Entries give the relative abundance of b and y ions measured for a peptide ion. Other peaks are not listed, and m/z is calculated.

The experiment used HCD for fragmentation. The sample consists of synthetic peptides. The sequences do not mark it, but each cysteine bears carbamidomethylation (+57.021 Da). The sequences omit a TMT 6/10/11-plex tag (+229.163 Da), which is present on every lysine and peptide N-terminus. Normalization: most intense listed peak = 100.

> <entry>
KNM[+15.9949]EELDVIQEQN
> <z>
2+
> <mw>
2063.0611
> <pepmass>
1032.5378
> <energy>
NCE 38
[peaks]
[133.061,7] = y1,
[261.119,7] = y2,
[587.428,10] = b1,
[610.341,6] = b6^2+,
[667.855,100] = b7^2+,
[701.471,4] = b2,
[717.389,29] = b8^2+,
[773.931,9] = b9^2+,
[837.960,3] = b10^2+,
[977.549,1] = b4,
[1106.592,3] = b5,
[1334.703,9] = b7,
[1433.771,3] = b8
//

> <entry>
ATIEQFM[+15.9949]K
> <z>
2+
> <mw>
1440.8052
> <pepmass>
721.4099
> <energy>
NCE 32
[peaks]
[301.207,75] = b1,
[376.276,50] = y1,
[402.255,75] = b2,
[515.339,75] = b3,
[644.382,100] = b4,
[772.440,75] = b5,
[919.509,50] = b6,
[927.481,25] = y5
//

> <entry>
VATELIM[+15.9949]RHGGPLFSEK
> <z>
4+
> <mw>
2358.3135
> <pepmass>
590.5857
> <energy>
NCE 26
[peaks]
[296.679,11] = y3^2+,
[370.213,11] = y4^2+,
[376.276,44] = y1,
[470.929,22] = b11^3+,
[503.280,11] = b12^3+,
[505.318,39] = y2,
[532.303,17] = y8^2+,
[540.975,100] = b13^3+,
[577.326,6] = y13^3+,
[589.997,94] = b14^3+,
[592.350,94] = y3,
[619.008,28] = b15^3+,
[630.366,11] = b4,
[648.868,6] = b9^2+,
[662.022,17] = b16^3+,
[705.890,22] = b11^2+,
[739.419,44] = y4,
[752.401,6] = y11^2+,
[810.958,39] = b13^2+,
[852.503,6] = y5,
[884.492,17] = b14^2+
//

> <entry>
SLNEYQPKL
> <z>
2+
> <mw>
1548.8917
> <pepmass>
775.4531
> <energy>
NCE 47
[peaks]
[317.202,100] = b1,
[430.286,35] = b2,
[489.360,12] = y2,
[544.329,43] = b3,
[586.413,40] = y3,
[673.372,49] = b4,
[714.471,1] = y4,
[836.435,14] = b5,
[964.494,6] = b6
//

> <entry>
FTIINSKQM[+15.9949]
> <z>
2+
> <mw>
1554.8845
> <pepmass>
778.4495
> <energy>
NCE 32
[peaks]
[377.239,67] = b1,
[478.286,50] = b2,
[591.370,67] = b3,
[631.897,67] = b7^2+,
[695.927,100] = b8^2+,
[704.454,83] = b4,
[818.497,17] = b5,
[852.445,17] = y5,
[965.529,17] = y6,
[1179.661,17] = y8
//

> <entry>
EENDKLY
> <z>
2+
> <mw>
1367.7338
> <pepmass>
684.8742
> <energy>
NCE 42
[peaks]
[359.213,41] = b1,
[488.255,27] = b2,
[537.795,23] = b5^2+,
[594.337,10] = b6^2+,
[602.298,23] = b3,
[652.423,47] = y3,
[717.325,100] = b4,
[767.450,7] = y4,
[881.493,11] = y5,
[1010.536,14] = y6
//

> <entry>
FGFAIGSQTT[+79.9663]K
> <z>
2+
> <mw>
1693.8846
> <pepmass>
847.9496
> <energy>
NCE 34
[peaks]
[376.276,100] = y1,
[377.239,31] = b1,
[434.260,25] = b2,
[581.328,37] = b3,
[652.366,65] = b4,
[765.450,51] = b5,
[822.471,17] = b6,
[909.503,9] = b7,
[930.450,8] = y6,
[1037.562,16] = b8,
[1138.609,10] = b9
//

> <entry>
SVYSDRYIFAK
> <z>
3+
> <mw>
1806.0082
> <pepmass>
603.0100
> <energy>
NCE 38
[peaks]
[317.202,10] = b1,
[376.276,100] = y1,
[416.271,13] = b2,
[447.313,29] = y2,
[469.251,18] = b6^2+,
[513.819,71] = y6^2+,
[550.782,4] = b7^2+,
[579.334,14] = b3,
[594.381,45] = y3,
[607.324,4] = b8^2+,
[614.848,4] = y8^2+,
[666.366,8] = b4,
[680.859,3] = b9^2+,
[696.380,6] = y9^2+,
[707.465,13] = y4,
[716.377,6] = b10^2+,
[745.914,5] = y10^2+,
[781.393,21] = b5,
[870.529,12] = y5,
[1026.630,8] = y6
//

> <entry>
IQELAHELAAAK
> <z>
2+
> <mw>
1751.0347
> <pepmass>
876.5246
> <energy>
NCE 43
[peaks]
[343.254,52] = b1,
[376.276,43] = y1,
[447.313,34] = y2,
[461.271,11] = b6^2+,
[471.313,46] = b2,
[518.350,39] = y3,
[525.793,10] = b7^2+,
[589.387,30] = y4,
[600.355,100] = b3,
[702.471,26] = y5,
[713.440,58] = b4,
[784.477,65] = b5,
[831.514,18] = y6,
[921.536,20] = b6,
[968.573,18] = y7,
[1039.610,10] = y8,
[1050.578,29] = b7,
[1163.662,13] = b8,
[1234.699,6] = b9,
[1281.736,4] = y10
//

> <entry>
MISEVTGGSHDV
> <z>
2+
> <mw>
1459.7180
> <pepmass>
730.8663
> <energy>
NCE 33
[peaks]
[361.211,13] = b1,
[370.172,31] = y3,
[457.204,6] = y4,
[474.295,12] = b2,
[514.226,3] = y5,
[561.327,6] = b3,
[571.247,9] = y6,
[614.813,23] = b10^2+,
[672.327,100] = b11^2+,
[690.369,26] = b4,
[771.363,2] = y8,
[789.438,29] = b5,
[890.485,18] = b6,
[947.507,10] = b7,
[987.438,4] = y10,
[1004.528,23] = b8,
[1091.560,38] = b9,
[1100.522,2] = y11
//

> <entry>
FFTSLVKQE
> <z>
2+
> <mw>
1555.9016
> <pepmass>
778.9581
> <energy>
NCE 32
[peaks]
[377.239,61] = b1,
[524.307,41] = b2,
[625.355,35] = b3,
[633.377,62] = y3,
[641.402,72] = b7^2+,
[705.431,98] = b8^2+,
[712.387,31] = b4,
[732.445,38] = y4,
[825.471,41] = b5,
[845.529,22] = y5,
[924.539,52] = b6,
[932.561,51] = y6,
[1033.609,66] = y7,
[1180.677,100] = y8
//

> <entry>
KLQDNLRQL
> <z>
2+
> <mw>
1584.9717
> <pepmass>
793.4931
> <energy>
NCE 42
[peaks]
[132.102,1] = y1,
[260.160,5] = y2,
[416.262,12] = y3,
[472.302,56] = b4^2+,
[529.324,56] = b5^2+,
[585.866,16] = b6^2+,
[587.428,37] = b1,
[643.389,100] = y5,
[663.917,22] = b7^2+,
[700.512,8] = b2,
[727.946,2] = b8^2+,
[758.416,8] = y6,
[828.571,9] = b3,
[886.474,11] = y7,
[943.598,36] = b4,
[999.558,11] = y8,
[1057.641,10] = b5,
[1170.725,7] = b6
//

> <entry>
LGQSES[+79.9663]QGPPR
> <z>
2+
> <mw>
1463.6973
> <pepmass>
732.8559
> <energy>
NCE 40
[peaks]
[175.119,100] = y1,
[272.172,22] = y2,
[343.254,76] = b1,
[369.224,39] = y3,
[400.276,34] = b2,
[426.246,30] = y4,
[528.334,48] = b3,
[554.305,35] = y5,
[615.366,25] = b4,
[744.409,31] = b5
//